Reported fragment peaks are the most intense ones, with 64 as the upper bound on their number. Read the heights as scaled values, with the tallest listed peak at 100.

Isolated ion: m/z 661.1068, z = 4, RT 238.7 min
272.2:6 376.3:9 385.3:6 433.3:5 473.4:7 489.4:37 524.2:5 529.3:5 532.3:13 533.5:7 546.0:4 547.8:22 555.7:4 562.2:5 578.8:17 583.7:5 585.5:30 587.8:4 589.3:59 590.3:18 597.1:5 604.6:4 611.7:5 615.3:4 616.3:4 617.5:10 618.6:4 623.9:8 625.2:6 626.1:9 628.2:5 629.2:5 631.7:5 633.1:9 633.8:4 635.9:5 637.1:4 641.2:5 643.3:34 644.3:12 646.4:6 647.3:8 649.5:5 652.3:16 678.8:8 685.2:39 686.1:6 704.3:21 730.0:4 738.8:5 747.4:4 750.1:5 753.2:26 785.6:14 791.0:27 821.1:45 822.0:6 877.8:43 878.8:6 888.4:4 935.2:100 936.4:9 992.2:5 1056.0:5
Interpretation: [TMT6plex]-AC[Carbamidomethyl]QGMSVIIHTAAALDIAGFLPR
How sure: 75%
Measured neutral mass: 2640.398 Da
Peak labels: y2 (272.2), y3 (385.3), a2 (433.3), y4 (532.3), y5 or b3 (589.3), b4 (646.4), y20^3+ (685.2), b13^2+ (785.6), b14^2+ (821.1), b15^2+ (877.8), y8 (888.4), b16^2+ (935.2)

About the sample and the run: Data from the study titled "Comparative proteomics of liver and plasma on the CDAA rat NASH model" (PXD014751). The sample comes from Rattus norvegicus. Experimental condition: strain: Han Wistar (RjHan:WI); time: 12 weeks on diet; diet: CDAA and CSAA animals mixed in one TMT plex. Proteins were digested with trypsin. The measurements used Orbitrap Fusion Lumos as the mass spectrometer and CID for fragmentation. Fragment tolerance: 0.5 m/z.